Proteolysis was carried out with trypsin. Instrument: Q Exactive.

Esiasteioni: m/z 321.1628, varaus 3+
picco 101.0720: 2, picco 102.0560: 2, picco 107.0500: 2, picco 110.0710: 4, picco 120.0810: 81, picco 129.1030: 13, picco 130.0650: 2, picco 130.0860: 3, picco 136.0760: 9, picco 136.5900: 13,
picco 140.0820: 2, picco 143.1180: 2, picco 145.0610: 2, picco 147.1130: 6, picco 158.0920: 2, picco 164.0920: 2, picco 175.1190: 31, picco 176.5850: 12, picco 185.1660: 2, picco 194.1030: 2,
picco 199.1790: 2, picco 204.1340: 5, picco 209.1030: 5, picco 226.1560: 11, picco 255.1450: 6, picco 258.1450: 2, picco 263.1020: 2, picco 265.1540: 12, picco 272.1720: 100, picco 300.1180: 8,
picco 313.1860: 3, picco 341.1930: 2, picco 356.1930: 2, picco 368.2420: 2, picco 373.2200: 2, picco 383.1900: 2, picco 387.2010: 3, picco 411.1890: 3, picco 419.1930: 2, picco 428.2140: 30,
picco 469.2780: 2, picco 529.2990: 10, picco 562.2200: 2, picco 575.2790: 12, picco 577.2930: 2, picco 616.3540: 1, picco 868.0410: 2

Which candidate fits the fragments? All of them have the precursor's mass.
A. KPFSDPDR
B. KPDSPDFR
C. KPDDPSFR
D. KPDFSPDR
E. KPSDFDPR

KPSDFDPR, candidate E. Matches among the b and y ions: 6 for A, 3 for B, 2 for C, 5 for D and 9 for E.

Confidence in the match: very high, 99%
Fragment matches: [(272.1720, "y2"), (120.0810, "imm(F)"), (175.1190, "y1"), (428.2140, "b4"), (136.5900, "y2++"), (575.2790, "b5"), (226.1560, "b2"), (300.1180, "internal PSD"), (255.1450, "y2-NH3"), (313.1860, "b3"), (387.2010, "y3"), (411.1890, "b4-NH3"), (158.0920, "y1-NH3"), (194.1030, "y3++"), (263.1020, "internal DF")]